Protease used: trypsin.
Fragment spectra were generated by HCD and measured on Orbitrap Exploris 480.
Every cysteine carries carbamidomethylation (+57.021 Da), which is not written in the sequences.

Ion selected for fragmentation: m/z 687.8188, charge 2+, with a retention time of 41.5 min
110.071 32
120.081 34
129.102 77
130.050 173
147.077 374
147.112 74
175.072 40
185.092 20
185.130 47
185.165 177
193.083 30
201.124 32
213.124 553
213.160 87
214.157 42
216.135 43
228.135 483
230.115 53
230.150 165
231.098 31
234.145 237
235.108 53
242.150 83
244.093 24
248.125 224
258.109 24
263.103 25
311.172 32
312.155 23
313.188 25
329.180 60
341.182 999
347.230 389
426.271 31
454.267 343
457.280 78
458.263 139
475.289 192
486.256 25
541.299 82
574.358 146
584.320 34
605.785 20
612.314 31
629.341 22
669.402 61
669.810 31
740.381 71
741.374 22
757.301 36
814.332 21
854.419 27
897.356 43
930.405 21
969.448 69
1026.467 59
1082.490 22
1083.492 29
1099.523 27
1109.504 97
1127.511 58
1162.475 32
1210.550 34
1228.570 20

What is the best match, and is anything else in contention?
LVFDHQNDGTTQ
How sure: 99%
Next best: none

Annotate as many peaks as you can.
110.071 imm. H
120.081 imm. F
130.050 y1-NH3
147.077 y1
185.165 a2
213.160 b2
230.115 y2-H2O
231.098 y2-NH3
248.125 y2
584.320 a5
605.785 b11-H2O(2+)
612.314 b5
740.381 b6
854.419 b7
969.448 b8
1026.467 b9
1099.523 a10
1109.504 b10-H2O
1127.511 b10
1162.475 y10
1210.550 b11-H2O
1228.570 b11

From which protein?
Protein ERGIC-53 precursor (lman1, A0AB13A3S9), residues 167 to 178.

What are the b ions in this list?
b2, b5, b6, b7, b8, b9, b10 and b11.

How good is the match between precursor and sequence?
The calculated m/z comes out at 687.8179, for an error of +1.4 ppm.

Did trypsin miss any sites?
No site was missed.